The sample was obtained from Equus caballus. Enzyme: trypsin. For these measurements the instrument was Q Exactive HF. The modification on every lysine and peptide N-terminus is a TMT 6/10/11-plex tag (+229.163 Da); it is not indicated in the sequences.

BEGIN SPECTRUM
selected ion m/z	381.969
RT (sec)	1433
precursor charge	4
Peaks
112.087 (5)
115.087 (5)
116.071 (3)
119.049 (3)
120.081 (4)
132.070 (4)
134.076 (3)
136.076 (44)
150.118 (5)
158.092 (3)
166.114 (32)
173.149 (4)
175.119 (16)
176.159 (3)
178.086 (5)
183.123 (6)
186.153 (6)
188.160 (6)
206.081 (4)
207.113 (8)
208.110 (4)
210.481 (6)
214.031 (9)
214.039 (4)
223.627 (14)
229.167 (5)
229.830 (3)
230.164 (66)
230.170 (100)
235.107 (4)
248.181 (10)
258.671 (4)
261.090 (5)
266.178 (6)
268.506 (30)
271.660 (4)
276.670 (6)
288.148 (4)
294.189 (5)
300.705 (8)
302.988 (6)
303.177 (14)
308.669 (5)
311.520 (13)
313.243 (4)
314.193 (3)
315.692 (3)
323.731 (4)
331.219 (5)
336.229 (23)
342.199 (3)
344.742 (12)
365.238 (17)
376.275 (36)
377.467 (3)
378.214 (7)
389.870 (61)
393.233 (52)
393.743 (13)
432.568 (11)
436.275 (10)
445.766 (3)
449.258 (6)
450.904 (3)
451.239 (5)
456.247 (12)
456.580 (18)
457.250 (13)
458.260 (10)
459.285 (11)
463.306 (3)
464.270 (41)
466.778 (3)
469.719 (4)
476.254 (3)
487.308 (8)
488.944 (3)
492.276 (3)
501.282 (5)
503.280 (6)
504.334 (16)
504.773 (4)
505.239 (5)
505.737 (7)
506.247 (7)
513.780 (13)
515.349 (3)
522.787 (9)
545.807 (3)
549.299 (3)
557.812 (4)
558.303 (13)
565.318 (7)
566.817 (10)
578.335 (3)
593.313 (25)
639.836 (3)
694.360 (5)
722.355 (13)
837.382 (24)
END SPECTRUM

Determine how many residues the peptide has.
8 residues.

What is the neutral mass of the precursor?
M = (m/z − 1.00728) × 4 = 1523.847 Da.

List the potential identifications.
YAEEDRRK
Certainty: strong

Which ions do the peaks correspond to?
Imm-R-NH3 at 112.087, Imm-Y at 136.076, y3 3+ at 230.164, tag ion at 230.170, y4 3+ at 268.506, y5 3+ at 311.520, y3-NH3 2+ at 336.229, y3 2+ at 344.742, a1 at 365.238, y1 at 376.275, prec-H2O 4+ at 377.467, y7 3+ at 378.214, b1 at 393.233, y4-NH3 2+ at 393.743, a2 at 436.275, y5-NH3 2+ at 458.260, b2 at 464.270, y5 2+ at 466.778, y2-NH3 at 515.349, y6-NH3 2+ at 522.787, y7-H2O 2+ at 557.812, y7-NH3 2+ at 558.303, a3 at 565.318, y7 2+ at 566.817, b3 at 593.313, a4 at 694.360, b4 at 722.355, b5 at 837.382

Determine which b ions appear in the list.
b1, b2, b3, b4 and b5.

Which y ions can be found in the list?
y1, y3, y4, y5 and y7.